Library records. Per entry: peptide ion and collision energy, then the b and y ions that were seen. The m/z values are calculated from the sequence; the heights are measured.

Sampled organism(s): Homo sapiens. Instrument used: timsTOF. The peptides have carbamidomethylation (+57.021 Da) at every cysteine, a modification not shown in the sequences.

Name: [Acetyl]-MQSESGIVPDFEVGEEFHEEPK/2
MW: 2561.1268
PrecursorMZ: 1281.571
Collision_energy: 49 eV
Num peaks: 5
502.25 78 y4
605.22 100 b5
639.31 34 y5
775.33 66 b7
874.40 71 b8

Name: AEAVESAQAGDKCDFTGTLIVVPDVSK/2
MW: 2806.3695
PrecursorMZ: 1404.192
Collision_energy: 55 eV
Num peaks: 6
333.21 84 y3
545.29 49 y5
644.36 63 y6
743.43 100 y7
856.51 52 y8
1127.67 40 y11

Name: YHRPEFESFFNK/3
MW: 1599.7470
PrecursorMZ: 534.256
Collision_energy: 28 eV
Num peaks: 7
301.13 36 b2
457.23 45 b3
480.22 90 b7^2+
524.24 22 y8^2+
642.32 20 y5
650.82 100 y10^2+
719.35 46 y11^2+